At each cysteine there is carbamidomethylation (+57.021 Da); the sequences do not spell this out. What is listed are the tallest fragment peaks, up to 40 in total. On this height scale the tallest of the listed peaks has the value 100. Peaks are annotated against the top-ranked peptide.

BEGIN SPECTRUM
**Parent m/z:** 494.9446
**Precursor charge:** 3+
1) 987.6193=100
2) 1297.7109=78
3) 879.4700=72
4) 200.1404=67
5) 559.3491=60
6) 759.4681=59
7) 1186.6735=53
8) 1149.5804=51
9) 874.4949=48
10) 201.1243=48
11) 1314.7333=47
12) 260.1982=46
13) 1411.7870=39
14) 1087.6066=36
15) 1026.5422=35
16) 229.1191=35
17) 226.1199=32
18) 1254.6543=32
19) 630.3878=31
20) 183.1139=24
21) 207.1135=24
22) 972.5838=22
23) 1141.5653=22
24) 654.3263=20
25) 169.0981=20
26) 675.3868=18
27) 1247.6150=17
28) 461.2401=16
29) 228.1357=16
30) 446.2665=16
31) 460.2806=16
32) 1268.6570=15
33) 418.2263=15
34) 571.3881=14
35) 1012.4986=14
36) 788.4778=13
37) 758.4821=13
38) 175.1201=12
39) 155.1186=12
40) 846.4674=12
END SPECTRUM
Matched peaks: 1297.71 is y12-17 | 559.35 is y5 | 1186.67 is y11 | 1314.73 is y12 | 260.20 is y2 | 1411.79 is y13 | 1087.61 is y10 | 630.39 is y6 | 972.58 is y9 | 169.10 is b2 | 460.28 is y4 | 418.23 is b8-18^2 | 758.48 is y7
Likeliest peptide: APQVDVDKAVAELK (99%)
Molecular formula: C65H111N17O22
Calculated monoisotopic mass: 1481.8090 Da
Mass error: +2.0 ppm
Explained intensity: 36%
Bonds covered: 10 of 13
Observed mass: 1481.812 Da
Stretches of unproven order: V6-D7, A11-E12, L13-K14

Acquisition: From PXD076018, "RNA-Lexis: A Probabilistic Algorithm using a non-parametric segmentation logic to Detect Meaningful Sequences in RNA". Sample origin: Homo sapiens. Digestion was done with trypsin. The data come from Orbitrap Exploris 480. Charge deconvolution was applied to those fragments whose charge was readable.